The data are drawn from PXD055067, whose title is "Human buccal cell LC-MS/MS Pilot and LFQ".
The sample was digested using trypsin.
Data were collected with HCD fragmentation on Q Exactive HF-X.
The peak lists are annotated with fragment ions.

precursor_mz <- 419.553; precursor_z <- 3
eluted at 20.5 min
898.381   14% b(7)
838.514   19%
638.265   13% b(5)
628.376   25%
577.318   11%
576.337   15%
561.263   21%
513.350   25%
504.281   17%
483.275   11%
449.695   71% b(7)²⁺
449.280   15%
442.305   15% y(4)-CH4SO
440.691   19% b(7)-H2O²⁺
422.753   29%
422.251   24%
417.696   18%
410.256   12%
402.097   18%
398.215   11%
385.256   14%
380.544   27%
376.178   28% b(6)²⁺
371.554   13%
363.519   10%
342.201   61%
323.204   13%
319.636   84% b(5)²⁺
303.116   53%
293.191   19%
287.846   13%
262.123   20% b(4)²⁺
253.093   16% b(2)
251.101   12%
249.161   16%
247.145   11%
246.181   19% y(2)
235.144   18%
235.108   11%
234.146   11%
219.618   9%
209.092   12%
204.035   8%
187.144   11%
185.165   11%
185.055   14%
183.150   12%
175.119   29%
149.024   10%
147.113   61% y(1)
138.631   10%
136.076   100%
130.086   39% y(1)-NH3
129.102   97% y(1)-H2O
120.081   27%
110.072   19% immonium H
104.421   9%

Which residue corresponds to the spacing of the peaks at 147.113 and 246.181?
The match is valine (V): gap 99.068, residue mass 99.068.

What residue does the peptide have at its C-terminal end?
Lysine (K).

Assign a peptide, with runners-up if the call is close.
DHRNDIM(+15.99)LVK, 99%

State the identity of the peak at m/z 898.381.
mz=898.381; ion=b(7); description=the first 7 residues (DHRNDIM), charge 1+

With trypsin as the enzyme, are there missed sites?
1 missed: after R3.

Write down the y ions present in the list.
y1 and y2.